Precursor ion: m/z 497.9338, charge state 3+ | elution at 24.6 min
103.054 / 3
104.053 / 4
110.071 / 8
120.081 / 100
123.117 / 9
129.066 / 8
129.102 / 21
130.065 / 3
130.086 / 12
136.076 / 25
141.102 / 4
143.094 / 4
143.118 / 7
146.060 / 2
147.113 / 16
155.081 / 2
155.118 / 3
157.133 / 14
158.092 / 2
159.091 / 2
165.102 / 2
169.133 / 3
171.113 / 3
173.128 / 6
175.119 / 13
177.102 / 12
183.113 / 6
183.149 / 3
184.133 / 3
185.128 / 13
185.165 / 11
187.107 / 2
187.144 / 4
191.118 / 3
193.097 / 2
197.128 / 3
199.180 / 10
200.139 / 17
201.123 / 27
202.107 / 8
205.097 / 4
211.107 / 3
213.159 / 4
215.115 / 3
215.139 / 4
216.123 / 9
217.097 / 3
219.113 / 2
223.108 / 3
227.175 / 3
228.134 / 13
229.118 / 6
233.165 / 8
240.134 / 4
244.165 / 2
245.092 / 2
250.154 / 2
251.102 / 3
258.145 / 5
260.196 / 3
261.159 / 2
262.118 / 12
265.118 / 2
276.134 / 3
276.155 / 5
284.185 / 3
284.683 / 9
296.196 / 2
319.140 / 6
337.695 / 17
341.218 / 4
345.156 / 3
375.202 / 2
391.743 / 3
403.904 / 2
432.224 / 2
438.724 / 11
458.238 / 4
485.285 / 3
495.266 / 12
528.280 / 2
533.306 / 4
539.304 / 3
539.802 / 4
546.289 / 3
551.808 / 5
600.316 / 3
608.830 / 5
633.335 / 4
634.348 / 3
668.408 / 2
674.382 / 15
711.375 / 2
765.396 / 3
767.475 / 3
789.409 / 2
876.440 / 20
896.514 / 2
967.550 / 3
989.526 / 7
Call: AGFNLISDIREEK
Confidence: very strong
Modified residues: none; Chemical formula: C65H106N18O22; Mass error: +4.5 ppm; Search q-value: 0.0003; Neutral mass: 1490.780 Da; Residues the ladder does not order: A1-G2, I9-E11
Ions assigned: 147.11 y1 | 276.16 y2 | 674.38 y5 | 337.70 y5++ | 789.41 y6 | 876.44 y7 | 438.72 y7++ | 989.53 y8 | 495.27 y8++ | 551.81 y9++ | 129.07 b2 | 276.13 b3 | 129.10 y1-H2O | 130.09 y1-NH3 | 258.15 y2-H2O | 319.14 internal GFN | 341.22 internal NLI | 375.20 internal FNL | 432.22 internal GFNL | 528.28 internal IREE | 120.08 F immonium

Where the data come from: Peptides were produced with trypsin as the protease. Setup: Q Exactive, HCD.